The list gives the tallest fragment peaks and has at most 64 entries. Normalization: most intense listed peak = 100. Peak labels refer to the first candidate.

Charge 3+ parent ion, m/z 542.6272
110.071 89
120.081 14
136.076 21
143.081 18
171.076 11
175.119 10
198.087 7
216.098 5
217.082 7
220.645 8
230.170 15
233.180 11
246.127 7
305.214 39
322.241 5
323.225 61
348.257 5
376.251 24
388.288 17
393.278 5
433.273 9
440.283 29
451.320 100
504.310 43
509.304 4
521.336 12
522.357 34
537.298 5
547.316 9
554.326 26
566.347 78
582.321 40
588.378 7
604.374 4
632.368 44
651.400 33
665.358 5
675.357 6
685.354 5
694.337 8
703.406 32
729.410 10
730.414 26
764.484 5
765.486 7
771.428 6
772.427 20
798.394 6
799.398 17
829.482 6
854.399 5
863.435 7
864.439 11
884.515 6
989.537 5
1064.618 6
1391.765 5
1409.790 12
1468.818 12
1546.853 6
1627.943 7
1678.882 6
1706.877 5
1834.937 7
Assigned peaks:
immonium Y 136.076
tag ion 305.214
y1 451.320
a2 554.326
y2 566.347
b2 582.321
b3-H2O 665.358
y3 729.410
b4 798.394
Candidate: (tmtpro)-NYTDVYDK(tmtpro) 0.98
Modifications: a TMTpro tag on the N-terminus and a TMTpro tag on K8
Chemical formula: C61[13C]14H114N12[15N]4O23
Monoisotopic mass: 1624.8594 Da
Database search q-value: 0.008
Order not fixed by the main ion series: N1-Y2, T3-D4
Likely interfering peptide: (tmtpro)-AQQAC(cam)IEAK(tmtpro), 3+, precursor 542.98. Ions: b2 504.310, y2 522.357, b3 632.368, y3 651.400, b4 703.406, y4 764.484, b5 863.435

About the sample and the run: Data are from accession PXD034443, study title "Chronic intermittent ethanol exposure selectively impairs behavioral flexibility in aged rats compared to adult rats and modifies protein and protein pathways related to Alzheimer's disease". The sample was obtained from Rattus norvegicus. The sample: material: hippocampus; time: aged (70 weeks old at start); tmt mix: ethanol gavage and water gavage rats; fraction: 24. The peptides result from digestion with trypsin. Acquisition was done on Q Exactive HF.